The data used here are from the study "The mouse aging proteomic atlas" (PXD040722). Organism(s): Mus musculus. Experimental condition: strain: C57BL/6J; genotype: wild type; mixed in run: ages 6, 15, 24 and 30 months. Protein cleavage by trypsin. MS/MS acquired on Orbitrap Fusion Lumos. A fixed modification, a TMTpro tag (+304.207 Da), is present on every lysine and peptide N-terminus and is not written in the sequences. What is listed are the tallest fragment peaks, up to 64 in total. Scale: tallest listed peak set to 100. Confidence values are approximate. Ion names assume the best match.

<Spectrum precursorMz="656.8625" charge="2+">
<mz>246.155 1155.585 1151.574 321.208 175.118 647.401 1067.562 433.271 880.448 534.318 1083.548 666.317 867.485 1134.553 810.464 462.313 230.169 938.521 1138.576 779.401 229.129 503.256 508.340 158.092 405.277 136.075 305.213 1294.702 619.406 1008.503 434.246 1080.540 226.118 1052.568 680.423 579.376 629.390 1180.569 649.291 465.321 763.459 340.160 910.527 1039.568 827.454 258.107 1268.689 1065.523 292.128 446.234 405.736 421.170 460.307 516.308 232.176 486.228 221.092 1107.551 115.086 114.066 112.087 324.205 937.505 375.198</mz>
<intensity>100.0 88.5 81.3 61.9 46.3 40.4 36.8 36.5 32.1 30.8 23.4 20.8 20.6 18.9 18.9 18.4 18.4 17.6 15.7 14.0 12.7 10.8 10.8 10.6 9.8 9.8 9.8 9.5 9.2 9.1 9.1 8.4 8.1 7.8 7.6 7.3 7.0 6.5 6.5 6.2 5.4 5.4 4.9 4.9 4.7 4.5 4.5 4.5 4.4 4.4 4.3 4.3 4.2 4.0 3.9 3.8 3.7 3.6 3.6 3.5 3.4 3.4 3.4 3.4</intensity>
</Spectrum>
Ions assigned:
ion	m/z
y1 +R	175.118
y2 +A	246.155
y3 +E	375.198
y4 +A	446.234
y5 +G	503.256
y6 +Y	666.317
y7 +I	779.401
y8 +T	880.448
b1 +Q	433.271
b2 +T	534.318
b3 +I	647.401
b4 +Y	810.464
b5 +G	867.485
b6 +A	938.521
b7 +E	1067.562
y1-NH3	158.092
y2-NH3	229.129
y5-NH3	486.228
y6-NH3	649.291
b2-H2O	516.308
b3-H2O	629.390
a1	405.277
a3	619.406
a6	910.527
a7	1039.568
int YG	221.092
int GAE	258.107
int YGA	292.128
int YGAE	421.170
immonium R-NH3	112.087
immonium Y	136.075
cleaved tag	305.213
Candidates:
1. QTIYGAEAR [very strong]
Mods: only the fixed ones | Mass error: -0.2 ppm | Backbone bonds with an ion: 8 of 8 | Protein: Succinate dehydrogenase [ubiquinone] flavoprotein subunit, mitochondrial (Sdha, Q8K2B3) | Termini: one end was not made by the enzyme